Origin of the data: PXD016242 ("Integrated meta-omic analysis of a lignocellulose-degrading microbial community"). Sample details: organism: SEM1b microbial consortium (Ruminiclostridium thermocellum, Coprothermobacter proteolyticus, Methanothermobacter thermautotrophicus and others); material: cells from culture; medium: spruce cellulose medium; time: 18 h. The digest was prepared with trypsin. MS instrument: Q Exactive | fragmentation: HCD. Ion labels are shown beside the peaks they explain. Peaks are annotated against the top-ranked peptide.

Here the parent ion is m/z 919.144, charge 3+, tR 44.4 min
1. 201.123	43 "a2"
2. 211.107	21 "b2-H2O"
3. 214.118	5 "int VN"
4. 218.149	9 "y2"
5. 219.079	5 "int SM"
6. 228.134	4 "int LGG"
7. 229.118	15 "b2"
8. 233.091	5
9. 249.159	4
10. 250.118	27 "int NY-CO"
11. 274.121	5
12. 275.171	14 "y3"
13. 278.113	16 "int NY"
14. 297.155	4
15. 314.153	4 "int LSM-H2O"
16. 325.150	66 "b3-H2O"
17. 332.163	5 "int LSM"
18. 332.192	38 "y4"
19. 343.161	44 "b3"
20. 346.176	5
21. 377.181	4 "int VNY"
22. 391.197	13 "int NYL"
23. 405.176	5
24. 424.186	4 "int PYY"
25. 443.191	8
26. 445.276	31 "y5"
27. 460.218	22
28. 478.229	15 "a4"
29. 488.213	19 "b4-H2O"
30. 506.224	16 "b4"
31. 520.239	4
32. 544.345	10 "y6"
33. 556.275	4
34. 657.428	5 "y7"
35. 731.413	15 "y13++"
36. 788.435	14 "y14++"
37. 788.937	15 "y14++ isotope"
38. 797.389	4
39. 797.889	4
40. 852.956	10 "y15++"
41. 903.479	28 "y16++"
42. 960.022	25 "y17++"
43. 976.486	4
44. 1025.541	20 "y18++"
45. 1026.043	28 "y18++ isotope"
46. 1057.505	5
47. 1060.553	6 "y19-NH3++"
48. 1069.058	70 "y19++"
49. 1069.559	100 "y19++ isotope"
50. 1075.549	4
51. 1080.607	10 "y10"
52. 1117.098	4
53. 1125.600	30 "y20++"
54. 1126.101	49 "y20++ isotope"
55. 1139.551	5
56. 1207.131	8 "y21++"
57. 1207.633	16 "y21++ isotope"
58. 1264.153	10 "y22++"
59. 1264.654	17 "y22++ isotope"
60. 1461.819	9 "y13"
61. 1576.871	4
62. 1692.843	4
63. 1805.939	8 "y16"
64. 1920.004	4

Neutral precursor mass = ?
2754.410 Da = 3 × (m/z − 1.00728).

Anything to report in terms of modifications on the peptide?
The answer is no.

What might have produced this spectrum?
EVNYLSMLTENPQRPYYLVLGGAK, probability 0.99

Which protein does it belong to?
Phosphoglycerate kinase (pgk, B5Y8I0, Coprothermobacter proteolyticus), residues 175 to 198.

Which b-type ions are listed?
b2, b3 and b4.

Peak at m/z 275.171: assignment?
That peak, m/z 275.171, is y3: the last 3 residues (GAK), charge 1+.